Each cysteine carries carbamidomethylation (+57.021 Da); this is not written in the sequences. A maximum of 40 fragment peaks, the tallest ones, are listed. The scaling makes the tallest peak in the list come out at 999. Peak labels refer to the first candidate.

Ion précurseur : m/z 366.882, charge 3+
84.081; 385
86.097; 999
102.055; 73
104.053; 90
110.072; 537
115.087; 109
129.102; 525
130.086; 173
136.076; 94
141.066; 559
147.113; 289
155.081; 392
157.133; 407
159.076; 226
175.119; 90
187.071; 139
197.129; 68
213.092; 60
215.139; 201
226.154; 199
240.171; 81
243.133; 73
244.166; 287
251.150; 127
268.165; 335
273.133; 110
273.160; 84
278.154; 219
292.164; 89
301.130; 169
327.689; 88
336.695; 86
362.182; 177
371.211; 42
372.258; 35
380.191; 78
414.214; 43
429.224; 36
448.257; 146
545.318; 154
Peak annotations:
ion	m/z
y1 +K	147.11
y2 +P	244.17
y3 +K	372.26
y4^2+ +Y	268.17
y5^2+ +H	336.70
y1-H2O	129.10
y1-NH3	130.09
y2-H2O	226.15
a2	157.13
IE-CO internal	215.14
IE internal	243.13
LH internal	251.15
HY-CO internal	273.13
YK internal	292.16
HY internal	301.13
ELH-H2O internal	362.18
ELH internal	380.19
LHY internal	414.21
HYK internal	429.22
Imm-K-NH3	84.08
Imm-L/I	86.10
Imm-E	102.06
Imm-H	110.07
Imm-Y	136.08
Peptide matches: {"AIELHYKPK": "uncertain", "ALELHYKPK": "uncertain"}
Precursor neutral mass: 1097.624 Da

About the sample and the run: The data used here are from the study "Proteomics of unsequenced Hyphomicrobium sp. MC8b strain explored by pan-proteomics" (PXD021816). Species of origin: Hyphomicrobium sp. MC8b. Sample details: strain: MC8b; material: cells; medium: mineral minimal medium; time: exponential phase; genome: PRJEB40967. The protease used was trypsin. Acquired on Q Exactive HF.